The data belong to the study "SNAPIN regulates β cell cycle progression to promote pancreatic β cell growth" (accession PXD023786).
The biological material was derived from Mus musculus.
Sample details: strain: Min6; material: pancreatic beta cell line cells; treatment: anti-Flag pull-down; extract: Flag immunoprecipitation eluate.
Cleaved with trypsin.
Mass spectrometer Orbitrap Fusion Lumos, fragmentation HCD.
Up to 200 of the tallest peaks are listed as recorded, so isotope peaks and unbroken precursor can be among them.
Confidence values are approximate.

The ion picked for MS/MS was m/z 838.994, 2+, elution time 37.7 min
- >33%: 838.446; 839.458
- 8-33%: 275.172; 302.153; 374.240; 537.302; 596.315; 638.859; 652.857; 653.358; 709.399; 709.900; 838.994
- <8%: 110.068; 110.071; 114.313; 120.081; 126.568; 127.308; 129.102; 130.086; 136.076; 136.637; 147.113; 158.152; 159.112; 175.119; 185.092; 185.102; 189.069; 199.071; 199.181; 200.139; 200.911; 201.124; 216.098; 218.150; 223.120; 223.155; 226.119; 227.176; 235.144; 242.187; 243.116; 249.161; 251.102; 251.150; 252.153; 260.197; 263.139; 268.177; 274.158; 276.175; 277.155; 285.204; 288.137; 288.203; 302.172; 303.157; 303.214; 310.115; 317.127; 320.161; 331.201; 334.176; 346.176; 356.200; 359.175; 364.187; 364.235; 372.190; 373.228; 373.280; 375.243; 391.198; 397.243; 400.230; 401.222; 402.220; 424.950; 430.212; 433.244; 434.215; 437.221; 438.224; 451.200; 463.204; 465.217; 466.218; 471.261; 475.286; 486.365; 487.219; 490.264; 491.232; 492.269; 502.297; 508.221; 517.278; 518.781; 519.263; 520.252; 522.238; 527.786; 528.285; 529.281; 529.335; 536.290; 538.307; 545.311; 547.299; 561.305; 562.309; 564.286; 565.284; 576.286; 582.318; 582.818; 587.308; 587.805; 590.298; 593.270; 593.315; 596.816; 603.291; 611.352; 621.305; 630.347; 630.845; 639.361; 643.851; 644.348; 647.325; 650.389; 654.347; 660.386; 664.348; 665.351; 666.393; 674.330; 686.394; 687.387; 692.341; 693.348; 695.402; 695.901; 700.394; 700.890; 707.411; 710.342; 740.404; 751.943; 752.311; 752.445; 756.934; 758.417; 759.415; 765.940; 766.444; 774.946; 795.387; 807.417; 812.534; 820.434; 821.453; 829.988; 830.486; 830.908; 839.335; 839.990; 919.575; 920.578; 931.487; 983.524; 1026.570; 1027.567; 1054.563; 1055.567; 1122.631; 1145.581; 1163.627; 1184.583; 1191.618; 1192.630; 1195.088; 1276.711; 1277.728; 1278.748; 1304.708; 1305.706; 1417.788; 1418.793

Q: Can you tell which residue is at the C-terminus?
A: K = lysine.

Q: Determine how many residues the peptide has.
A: 16 residues.

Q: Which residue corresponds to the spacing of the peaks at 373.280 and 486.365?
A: Delta = 113.085; match: leucine or isoleucine (L/I) (residue mass 113.084).

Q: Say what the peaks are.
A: [(147.113, "y1 +K"), (260.197, "y2 +I"), (373.280, "y3 +I"), (486.365, "y4 +L"), (919.575, "y9"), (774.946, "y15^2"), (285.204, "b2 +KR"), (400.230, "b3 +D"), (758.417, "b7"), (983.524, "b10 +PGA"), (492.269, "b10^2"), (1054.563, "b11 +A"), (527.786, "b11^2"), (1191.618, "b12 +H"), (596.315, "b12^2"), (1304.708, "b13 +L"), (652.857, "b13^2"), (1417.788, "b14 +I"), (709.399, "b14^2"), (765.940, "b15^2 +I"), (129.102, "y1-H2O"), (130.086, "y1-NH3"), (242.187, "y2-H2O"), (502.297, "y10-NH3^2"), (268.177, "b2-NH3"), (740.404, "b7-H2O"), (518.781, "b11-H2O^2"), (587.308, "b12-H2O^2"), (643.851, "b13-H2O^2"), (644.348, "b13-NH3^2"), (700.394, "b14-H2O^2"), (756.934, "b15-H2O^2"), (1026.570, "a11"), (1163.627, "a12"), (1276.711, "a13"), (829.988, "precursor-H2O^2"), (830.486, "precursor-NH3^2"), (838.994, "precursor^2"), (226.119, "internal PGA"), (364.235, "internal HLI"), (434.215, "internal PGAAH"), (547.299, "internal PGAAHL"), (110.071, "imm. H"), (528.285, "b11^2 M+1"), (587.805, "b12-H2O^2 M+1"), (596.816, "b12^2 M+1"), (653.358, "b13^2 M+1"), (700.890, "b14-H2O^2 M+1"), (709.900, "b14^2 M+1"), (759.415, "b7 M+1"), (766.444, "b15^2 M+1"), (920.578, "y9 M+1"), (1027.567, "a11 M+1"), (1055.567, "b11 M+1"), (1192.630, "b12 M+1"), (1305.706, "b13 M+1"), (1418.793, "b14 M+1")]

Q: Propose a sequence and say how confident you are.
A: KRDSLGTPGAAHLIIK
Match probability: 99%